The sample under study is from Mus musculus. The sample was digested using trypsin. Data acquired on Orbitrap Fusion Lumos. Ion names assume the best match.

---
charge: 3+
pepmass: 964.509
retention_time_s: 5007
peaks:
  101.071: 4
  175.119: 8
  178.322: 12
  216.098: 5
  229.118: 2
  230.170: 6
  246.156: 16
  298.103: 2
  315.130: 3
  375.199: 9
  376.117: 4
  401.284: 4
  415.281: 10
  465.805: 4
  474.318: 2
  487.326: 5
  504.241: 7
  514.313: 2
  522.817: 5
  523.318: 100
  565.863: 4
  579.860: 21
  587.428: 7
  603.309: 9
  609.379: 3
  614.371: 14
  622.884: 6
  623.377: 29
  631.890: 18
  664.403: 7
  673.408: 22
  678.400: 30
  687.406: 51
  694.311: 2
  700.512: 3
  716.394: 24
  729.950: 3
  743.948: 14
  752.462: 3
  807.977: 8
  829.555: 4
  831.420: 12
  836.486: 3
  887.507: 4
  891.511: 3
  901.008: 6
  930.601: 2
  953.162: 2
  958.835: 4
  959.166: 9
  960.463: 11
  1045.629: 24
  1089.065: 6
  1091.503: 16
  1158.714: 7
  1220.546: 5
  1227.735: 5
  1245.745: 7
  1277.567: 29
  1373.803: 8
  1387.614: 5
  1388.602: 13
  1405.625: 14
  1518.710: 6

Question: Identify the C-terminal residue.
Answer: R, arginine.

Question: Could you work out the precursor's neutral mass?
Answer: M = (m/z − 1.00728) × 3 = 2890.505 Da.

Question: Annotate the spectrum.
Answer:
m/z 175.119: y1 +R
m/z 246.156: y2 +A
m/z 375.199: y3 +E
m/z 504.241: y4 +Q(deam)
m/z 603.309: y5 +V
m/z 716.394: y6 +I
m/z 831.420: y7 +D
m/z 960.463: y8 +E
m/z 1091.503: y9 +M
m/z 1220.546: y10 +E
m/z 1277.567: y11 +G
m/z 1405.625: y12 +Q
m/z 1518.710: y13 +I
m/z 587.428: b1 +(tmt)-K(tmt)
m/z 700.512: b2 +L
m/z 829.555: b3 +E
m/z 415.281: b3^2
m/z 930.601: b4 +T
m/z 465.805: b4^2
m/z 1045.629: b5 +D
m/z 523.318: b5^2
m/z 1158.714: b6 +I
m/z 579.860: b6^2
m/z 1245.745: b7 +S
m/z 623.377: b7^2
m/z 1373.803: b8 +Q
m/z 687.406: b8^2
m/z 743.948: b9^2 +I
m/z 807.977: b10^2 +Q
m/z 836.486: b11^2 +G
m/z 901.008: b12^2 +E
m/z 1387.614: y12-H2O
m/z 1388.602: y12-NH3
m/z 694.311: y12-H2O^2
m/z 514.313: b5-H2O^2
m/z 1227.735: b7-H2O
m/z 614.371: b7-H2O^2
m/z 678.400: b8-H2O^2
m/z 958.835: parent-NH3^3
m/z 216.098: SQ internal
m/z 229.118: DI internal
m/z 315.130: QGE internal
m/z 376.117: MED internal
m/z 101.071: Q immonium
m/z 230.170: whole tag
m/z 959.166: parent-NH3^3+i

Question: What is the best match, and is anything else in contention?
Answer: (tmt)-K(tmt)LETDISQIQGEMEDIVQ(deam)EAR
Assignment confidence: 99%

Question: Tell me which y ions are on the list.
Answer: y1, y2, y3, y4, y5, y6, y7, y8, y9, y10, y11, y12 and y13.

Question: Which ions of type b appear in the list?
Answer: b1, b2, b3, b4, b5, b6, b7, b8, b9, b10, b11 and b12.

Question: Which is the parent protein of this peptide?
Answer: Myosin-2 (Myh2, G3UW82), residues 1736 to 1756 (shared; other genes: 2).